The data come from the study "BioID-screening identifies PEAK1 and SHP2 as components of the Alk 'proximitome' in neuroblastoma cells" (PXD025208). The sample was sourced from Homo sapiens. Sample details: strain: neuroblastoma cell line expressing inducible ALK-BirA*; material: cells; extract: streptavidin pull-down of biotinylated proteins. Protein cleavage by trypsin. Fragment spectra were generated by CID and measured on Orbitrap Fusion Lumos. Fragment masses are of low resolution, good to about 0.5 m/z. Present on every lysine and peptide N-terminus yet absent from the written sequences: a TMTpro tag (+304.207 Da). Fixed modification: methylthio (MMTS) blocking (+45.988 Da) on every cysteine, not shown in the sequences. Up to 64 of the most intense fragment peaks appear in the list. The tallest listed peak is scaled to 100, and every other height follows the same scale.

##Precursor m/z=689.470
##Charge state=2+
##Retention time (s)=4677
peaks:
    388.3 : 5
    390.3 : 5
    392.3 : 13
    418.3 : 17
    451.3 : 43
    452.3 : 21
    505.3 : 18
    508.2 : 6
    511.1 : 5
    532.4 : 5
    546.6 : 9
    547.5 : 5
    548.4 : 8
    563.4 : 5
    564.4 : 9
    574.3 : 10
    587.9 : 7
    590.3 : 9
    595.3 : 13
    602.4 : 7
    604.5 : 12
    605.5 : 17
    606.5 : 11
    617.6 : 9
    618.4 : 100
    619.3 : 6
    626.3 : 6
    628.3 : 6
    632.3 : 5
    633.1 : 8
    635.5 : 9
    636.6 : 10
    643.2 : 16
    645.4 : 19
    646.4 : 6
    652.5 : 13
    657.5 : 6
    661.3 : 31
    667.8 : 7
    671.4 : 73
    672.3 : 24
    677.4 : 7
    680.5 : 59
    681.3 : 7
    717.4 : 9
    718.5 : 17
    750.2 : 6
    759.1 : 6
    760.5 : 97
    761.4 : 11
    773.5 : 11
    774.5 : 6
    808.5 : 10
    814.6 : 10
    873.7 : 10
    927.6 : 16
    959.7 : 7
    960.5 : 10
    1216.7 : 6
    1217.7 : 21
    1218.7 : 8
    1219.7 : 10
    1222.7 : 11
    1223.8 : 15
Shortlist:
  SLIVPLK (0.35)
  SLLVPIK (0.35)
  SLIPVIK (0.30)
Assignments for the first candidate: [(392.3, "b1"), (451.3, "y1"), (505.3, "b2"), (564.4, "y2"), (618.4, "b3"), (619.3, "b3+i"), (661.3, "y3"), (680.5, "precursor-18^2"), (717.4, "b4"), (760.5, "y4"), (761.4, "y4+i"), (814.6, "b5"), (873.7, "y5"), (927.6, "b6")]